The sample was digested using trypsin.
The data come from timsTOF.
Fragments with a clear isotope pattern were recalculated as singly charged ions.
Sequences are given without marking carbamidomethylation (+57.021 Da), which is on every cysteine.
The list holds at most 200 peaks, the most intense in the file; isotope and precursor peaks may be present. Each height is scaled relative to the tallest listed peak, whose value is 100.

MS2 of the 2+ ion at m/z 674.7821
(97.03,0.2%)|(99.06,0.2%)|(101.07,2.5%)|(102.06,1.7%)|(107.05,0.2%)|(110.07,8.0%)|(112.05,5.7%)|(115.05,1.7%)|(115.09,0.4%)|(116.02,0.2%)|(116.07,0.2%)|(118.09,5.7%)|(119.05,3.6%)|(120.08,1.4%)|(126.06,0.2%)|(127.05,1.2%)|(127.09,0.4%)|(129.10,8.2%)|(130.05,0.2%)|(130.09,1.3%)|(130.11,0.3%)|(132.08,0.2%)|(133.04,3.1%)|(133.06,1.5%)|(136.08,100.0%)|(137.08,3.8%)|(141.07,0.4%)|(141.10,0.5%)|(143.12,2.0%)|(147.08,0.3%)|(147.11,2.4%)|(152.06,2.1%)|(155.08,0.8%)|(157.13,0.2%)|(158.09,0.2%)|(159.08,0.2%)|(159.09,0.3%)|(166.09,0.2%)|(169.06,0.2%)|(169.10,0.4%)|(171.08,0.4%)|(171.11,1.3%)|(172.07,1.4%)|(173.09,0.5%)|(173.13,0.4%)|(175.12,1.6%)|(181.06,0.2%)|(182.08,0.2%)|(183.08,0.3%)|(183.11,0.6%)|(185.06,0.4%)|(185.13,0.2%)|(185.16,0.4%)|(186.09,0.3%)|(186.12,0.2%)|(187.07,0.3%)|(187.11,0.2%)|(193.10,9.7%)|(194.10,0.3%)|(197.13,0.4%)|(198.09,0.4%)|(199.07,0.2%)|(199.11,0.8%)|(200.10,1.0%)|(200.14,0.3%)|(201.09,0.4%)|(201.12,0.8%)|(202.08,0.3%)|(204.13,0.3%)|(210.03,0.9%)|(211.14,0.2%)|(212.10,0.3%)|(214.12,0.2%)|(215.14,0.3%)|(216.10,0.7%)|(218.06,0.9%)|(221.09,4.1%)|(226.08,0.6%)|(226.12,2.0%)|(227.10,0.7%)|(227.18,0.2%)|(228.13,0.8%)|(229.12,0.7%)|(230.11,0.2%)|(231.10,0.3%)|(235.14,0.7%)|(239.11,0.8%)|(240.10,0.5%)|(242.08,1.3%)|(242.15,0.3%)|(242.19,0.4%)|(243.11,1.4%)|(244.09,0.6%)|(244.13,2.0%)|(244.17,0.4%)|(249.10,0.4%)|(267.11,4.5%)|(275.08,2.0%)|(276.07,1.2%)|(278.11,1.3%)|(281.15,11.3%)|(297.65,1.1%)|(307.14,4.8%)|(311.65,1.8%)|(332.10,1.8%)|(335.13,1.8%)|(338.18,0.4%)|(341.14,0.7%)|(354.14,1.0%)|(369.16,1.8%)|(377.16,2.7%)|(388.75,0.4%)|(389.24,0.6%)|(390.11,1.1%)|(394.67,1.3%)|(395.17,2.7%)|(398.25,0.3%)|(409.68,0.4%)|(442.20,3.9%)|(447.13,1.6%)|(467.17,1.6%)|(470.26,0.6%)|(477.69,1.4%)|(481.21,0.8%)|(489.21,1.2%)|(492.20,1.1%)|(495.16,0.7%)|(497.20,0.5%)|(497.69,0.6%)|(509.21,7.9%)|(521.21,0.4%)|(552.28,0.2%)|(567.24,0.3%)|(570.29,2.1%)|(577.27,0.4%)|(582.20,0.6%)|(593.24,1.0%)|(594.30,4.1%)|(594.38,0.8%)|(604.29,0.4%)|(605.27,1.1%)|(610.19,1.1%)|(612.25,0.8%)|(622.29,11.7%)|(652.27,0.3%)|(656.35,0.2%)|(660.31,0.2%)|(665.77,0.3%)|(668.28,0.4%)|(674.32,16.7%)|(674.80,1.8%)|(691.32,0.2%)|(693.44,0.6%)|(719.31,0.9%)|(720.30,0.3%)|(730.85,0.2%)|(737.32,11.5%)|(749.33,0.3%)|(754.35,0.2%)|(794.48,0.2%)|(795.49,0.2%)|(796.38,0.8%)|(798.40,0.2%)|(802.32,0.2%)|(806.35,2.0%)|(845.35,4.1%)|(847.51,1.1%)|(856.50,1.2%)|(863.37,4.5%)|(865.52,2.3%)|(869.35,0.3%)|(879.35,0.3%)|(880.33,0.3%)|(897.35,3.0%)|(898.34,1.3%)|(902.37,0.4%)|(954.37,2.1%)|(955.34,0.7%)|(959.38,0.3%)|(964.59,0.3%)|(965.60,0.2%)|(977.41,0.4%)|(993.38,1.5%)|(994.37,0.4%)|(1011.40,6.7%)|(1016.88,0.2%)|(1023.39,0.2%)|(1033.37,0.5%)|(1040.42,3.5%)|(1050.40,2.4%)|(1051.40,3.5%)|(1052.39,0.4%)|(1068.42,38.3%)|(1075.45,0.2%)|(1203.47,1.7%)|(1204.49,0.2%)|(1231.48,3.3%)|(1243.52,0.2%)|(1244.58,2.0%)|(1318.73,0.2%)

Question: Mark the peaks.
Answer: y1 = 118.09; y2 = 281.15; y6 = 612.25; b2 = 267.11; b3 = 395.17; b4 = 509.21; b5 = 622.29; b6 = 737.32; b6^2+ = 369.16; b7 = 897.35; b8 = 954.37; b8^2+ = 477.69; b9 = 1011.40; b10 = 1068.42; b11 = 1231.48; b2-H2O = 249.10; b3-H2O = 377.16; b5-H2O = 604.29; b5-NH3 = 605.27; b6-H2O = 719.31; b6-NH3 = 720.30; b7-H2O = 879.35; b7-NH3 = 880.33; b9-H2O = 993.38; b9-NH3 = 994.37; b9-H2O^2+ = 497.20; b9-NH3^2+ = 497.69; b10-H2O = 1050.40; b10-NH3 = 1051.40; a2 = 239.11; a4 = 481.21; a5 = 594.30; a7 = 869.35; a10 = 1040.42; prec-H2O^2+ = 665.77; internal GG = 115.05; internal GGG = 172.07; internal GY-CO = 193.10; internal NI-CO = 200.14; internal ID-CO = 201.12; internal CG = 218.06; internal GY = 221.09; internal NI = 228.13; internal ID = 229.12; internal QN = 243.11; internal CGG = 275.08; internal DC = 276.07; internal GGY = 278.11; internal CGGG = 332.10; internal GGGY = 335.13; internal DCGG = 390.11; imm(Q) = 101.07; imm(E) = 102.06; imm(H) = 110.07; imm(C(cam)) = 133.04; imm(Y) = 136.08; imm(Y) isotope = 137.08; internal GY-CO isotope = 194.10

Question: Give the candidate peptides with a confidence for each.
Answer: HEQNIDCGGGYV (0.99)

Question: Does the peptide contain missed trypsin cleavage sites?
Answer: Missed sites: 0.